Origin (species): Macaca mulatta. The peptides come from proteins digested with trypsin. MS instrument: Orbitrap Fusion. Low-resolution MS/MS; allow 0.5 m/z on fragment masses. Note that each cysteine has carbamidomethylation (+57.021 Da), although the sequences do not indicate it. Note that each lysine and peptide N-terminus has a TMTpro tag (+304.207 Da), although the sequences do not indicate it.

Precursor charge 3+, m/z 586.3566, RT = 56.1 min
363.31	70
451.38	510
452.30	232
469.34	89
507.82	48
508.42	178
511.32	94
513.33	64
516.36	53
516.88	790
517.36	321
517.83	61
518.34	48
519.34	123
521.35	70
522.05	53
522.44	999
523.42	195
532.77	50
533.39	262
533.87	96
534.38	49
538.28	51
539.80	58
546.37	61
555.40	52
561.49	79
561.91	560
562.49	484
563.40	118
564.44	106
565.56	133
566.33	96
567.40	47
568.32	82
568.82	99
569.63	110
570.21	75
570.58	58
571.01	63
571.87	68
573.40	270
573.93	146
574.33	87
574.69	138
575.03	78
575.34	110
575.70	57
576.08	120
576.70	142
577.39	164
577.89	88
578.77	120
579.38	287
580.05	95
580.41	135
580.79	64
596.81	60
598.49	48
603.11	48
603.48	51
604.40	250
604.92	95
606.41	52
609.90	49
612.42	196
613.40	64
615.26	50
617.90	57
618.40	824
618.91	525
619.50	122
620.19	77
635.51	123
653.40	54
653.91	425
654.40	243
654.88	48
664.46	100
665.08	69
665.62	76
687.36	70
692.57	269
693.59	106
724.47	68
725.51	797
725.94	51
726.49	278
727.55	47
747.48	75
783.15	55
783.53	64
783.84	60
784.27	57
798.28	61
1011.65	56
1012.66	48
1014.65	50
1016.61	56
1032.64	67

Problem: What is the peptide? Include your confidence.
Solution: HAVLPDQGIAK
Assignment confidence: high, 99%
Lower-ranked matches: n/a

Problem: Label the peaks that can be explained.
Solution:
522.44: y2
618.40: b9^2+
725.51: b4
516.88: y7^2+
561.91: b8^2+
451.38: y1
653.91: b10^2+
573.40: y8^2+
692.57: y4
533.39: b7^2+
612.42: b3
523.42: y2 isotope
635.51: y3
693.59: y4 isotope
469.34: b6^2+
1032.64: y7
613.40: b3 isotope
513.33: b2